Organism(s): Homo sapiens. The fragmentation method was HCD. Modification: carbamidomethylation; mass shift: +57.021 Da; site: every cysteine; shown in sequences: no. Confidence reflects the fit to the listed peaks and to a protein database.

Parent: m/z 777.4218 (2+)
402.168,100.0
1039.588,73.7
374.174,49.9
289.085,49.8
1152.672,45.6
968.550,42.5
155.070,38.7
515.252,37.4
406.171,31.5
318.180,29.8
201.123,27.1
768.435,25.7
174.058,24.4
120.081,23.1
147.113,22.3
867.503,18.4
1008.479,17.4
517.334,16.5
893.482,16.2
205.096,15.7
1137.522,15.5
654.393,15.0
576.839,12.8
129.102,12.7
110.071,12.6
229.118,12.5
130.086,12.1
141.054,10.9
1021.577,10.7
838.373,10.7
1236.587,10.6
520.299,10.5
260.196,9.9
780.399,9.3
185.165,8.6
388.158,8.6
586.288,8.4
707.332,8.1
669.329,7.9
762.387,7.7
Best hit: (+42.01)-MDILATVNHGSIIK
Est. probability: 99%
Other possibilities: none in contention
Molecular formula: C68H116N18O21S | Monoisotopic mass: 1552.8283 Da | Matched intensity: 72% | From protein: Testis-specific serine/threonine-protein kinase 2 (TSSK2, Q96PF2) | Residues whose order the peaks leave open: G10-I12
Assigned peaks:
b3	402.168
y10	1039.588
a3	374.174
b2	289.085
y11	1152.672
y9	968.550
b4	515.252
TV internal	201.123
y7	768.435
b1	174.058
y1	147.113
y8	867.503
y5	517.334
y6	654.393
y11++	576.839
y1-H2O	129.102
immonium H	110.071
DI internal	229.118
y1-NH3	130.086
y10-H2O	1021.577
y10++	520.299
y2	260.196
b5	586.288
b6-H2O	669.329
Probably co-isolated: FGIVEGLMTTVHSY (2+), giving b2 205.096, b3 318.180, y3 406.171, y6 707.332, y7 838.373, y9 1008.479, y10 1137.522, y11 1236.587